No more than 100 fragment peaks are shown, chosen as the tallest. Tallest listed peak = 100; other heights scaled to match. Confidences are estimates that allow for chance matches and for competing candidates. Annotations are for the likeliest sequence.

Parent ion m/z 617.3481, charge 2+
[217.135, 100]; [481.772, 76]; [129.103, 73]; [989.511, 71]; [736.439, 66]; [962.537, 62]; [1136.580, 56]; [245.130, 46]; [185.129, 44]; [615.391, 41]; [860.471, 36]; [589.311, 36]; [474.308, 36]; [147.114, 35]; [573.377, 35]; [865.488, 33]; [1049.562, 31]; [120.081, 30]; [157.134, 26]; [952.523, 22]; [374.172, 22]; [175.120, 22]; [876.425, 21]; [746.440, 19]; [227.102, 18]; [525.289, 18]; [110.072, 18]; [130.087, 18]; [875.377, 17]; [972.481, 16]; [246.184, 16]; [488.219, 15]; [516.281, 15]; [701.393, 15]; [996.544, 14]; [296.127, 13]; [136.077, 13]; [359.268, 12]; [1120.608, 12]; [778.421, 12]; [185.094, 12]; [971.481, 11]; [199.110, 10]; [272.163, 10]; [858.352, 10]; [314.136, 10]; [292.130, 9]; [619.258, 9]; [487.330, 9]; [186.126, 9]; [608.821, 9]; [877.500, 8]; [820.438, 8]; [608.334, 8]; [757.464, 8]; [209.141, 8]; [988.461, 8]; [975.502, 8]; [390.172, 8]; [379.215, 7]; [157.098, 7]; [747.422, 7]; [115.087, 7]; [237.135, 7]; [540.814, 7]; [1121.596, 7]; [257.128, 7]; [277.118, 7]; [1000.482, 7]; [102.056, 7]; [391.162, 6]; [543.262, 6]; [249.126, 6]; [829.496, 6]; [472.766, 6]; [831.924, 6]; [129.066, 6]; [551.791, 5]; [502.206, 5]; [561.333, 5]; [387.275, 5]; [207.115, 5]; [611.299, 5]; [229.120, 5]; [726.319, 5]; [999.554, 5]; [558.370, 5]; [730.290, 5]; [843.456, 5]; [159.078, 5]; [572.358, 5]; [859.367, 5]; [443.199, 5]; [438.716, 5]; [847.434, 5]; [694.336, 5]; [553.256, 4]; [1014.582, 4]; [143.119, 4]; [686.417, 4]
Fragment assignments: 175.12 -> y1; 387.28 -> y3; 474.31 -> y4; 573.38 -> y5; 736.44 -> y6; 865.49 -> y7; 962.54 -> y8; 481.77 -> y8²⁺; 1049.56 -> y9; 525.29 -> y9²⁺; 1120.61 -> y10; 185.13 -> b2; 272.16 -> b3; 847.43 -> b8; 472.77 -> y8-H2O²⁺; 516.28 -> y9-H2O²⁺; 157.13 -> a2; 296.13 -> int. SPE-H2O; 314.14 -> int. SPE; 390.17 -> int. PEY; 102.06 -> immonium E; 136.08 -> immonium Y
Possible sequences:
1) LASPEYVSIVR (secure)
Modified residues: none; Molecular formula: C56H92N14O17; Share of listed intensity explained: 33%; Bonds covered: 9 of 10; Protein: CRISPR-associated protein Cmr1 (DEACI_0434, A0A8S0Y046); Residues: 251-261; Protein's organism: Acididesulfobacillus acetoxydans; Neutral mass: 1232.682 Da; Order taken from the database: I9-V10
Probably co-isolated: AADRYGIEVVGVKDGFR (3+), giving 379.22 -> y3; 876.43 -> b8; 877.50 -> y8; 975.50 -> b9

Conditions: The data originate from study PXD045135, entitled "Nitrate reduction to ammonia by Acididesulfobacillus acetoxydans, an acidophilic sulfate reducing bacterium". Organism(s): Acididesulfobacillus acetoxydans. Conditions of this sample: strain: DSM 29876; material: cells; medium: anoxic basal medium with glycerol and yeast extract; time: mid-exponential phase; treatment: nitrate as electron acceptor (20 mM nitrate). The digest was prepared with trypsin. Acquired on Orbitrap Exploris 480 with HCD.